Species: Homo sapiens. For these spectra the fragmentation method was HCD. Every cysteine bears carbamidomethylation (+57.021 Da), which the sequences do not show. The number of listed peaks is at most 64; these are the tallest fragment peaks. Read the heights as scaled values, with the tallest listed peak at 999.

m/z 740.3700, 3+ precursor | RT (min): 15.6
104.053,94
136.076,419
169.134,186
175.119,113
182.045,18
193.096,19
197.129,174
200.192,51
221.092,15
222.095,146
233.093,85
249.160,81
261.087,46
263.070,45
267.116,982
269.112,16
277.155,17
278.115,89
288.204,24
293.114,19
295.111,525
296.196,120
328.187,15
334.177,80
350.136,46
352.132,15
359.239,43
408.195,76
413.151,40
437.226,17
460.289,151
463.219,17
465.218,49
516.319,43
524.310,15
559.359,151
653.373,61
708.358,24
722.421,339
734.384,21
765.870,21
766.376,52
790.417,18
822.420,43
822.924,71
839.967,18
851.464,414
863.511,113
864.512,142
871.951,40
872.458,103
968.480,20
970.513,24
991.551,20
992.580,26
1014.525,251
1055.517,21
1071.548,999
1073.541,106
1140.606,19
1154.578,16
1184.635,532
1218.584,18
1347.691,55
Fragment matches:
- 175.119: y1+
- 288.204: y2+
- 359.239: y3+
- 460.289: y4+
- 559.359: y5+
- 722.421: y6+
- 851.464: y7+
- 1014.525: y8+
- 1071.548: y9+
- 1184.635: y10+
- 1347.691: y11+
- 193.096: internal GY-CO
- 221.092: internal GY
- 249.160: internal YL-CO
- 267.116: internal MY-CO
- 277.155: internal YL
- 293.114: internal YE
- 295.111: internal MY
- 334.177: internal YLG
- 350.136: internal GYE
- 408.195: internal MYL
- 463.219: internal LGYE
- 465.218: internal MYLG
- 104.053: imm(M)
- 136.076: imm(Y)
Plausible peptides:
#1 (ac)-PRMDAKMYLGYEYVTAIR 98%
Modifications: acetylation on the N-terminus; Elemental formula: C100H155N25O28S2; Share of listed intensity explained: 72%; Protein match: Serotransferrin (TF, P02787); Protein positions: 326-343; Species: Homo sapiens; Order taken from the database: P1-M7